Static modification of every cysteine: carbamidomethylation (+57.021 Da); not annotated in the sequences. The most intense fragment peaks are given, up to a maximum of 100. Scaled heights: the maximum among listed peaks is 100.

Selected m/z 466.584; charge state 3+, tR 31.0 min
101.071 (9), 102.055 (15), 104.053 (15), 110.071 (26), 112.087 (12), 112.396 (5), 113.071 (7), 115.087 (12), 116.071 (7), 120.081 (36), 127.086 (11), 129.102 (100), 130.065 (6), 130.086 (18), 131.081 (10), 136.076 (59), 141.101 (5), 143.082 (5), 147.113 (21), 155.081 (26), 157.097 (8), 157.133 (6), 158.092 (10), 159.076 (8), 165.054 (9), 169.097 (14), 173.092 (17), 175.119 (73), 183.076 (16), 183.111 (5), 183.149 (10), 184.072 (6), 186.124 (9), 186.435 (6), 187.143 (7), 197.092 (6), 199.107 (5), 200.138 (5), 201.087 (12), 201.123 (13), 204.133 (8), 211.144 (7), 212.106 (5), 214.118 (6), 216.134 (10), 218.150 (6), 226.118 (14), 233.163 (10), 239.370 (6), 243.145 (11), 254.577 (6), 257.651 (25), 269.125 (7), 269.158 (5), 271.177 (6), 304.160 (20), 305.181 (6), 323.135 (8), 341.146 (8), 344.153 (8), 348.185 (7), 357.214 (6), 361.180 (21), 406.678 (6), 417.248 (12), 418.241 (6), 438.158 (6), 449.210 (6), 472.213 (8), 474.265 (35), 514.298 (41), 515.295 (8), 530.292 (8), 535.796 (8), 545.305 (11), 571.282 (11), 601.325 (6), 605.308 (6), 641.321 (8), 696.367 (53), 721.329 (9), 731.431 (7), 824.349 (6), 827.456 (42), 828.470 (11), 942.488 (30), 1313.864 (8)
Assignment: VNNKDLP(+15.99)SPIER
Chance of being right: 75%
Neutral mass: 1396.730 Da
Peak identities: 102.055 (immonium E) | 112.087 (immonium R-NH3) | 158.092 (y1-NH3) | 175.119 (y1) | 186.124 (a2) | 197.092 (b2-NH3) | 214.118 (b2) | 257.651 (y4^2) | 304.160 (y2) | 357.214 (int KDL) | 417.248 (y3) | 472.213 (int NNKD) | 514.298 (y4) | 535.796 (y9^2) | 571.282 (b5) | 601.325 (y5) | 641.321 (y11-NH3^2) | 696.367 (y6-H2O) | 827.456 (y7) | 942.488 (y8)

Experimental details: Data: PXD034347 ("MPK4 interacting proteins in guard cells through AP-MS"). organism=Arabidopsis thaliana. 500 epidermal peels ground in buffer; anti-FLAG bead immunoprecipitation with 3xFLAG peptide elution; SDS-PAGE, in-gel trypsin digestion, ZipTip desalting; nanoLC C18 (180 min gradient) on Q Exactive Plus, DDA top10 HCD. Recorded for this sample: treatment: bait: anti-FLAG immunoprecipitation; extract: anti-FLAG immunoprecipitate. Proteolytic enzyme: trypsin. Acquired with HCD fragmentation.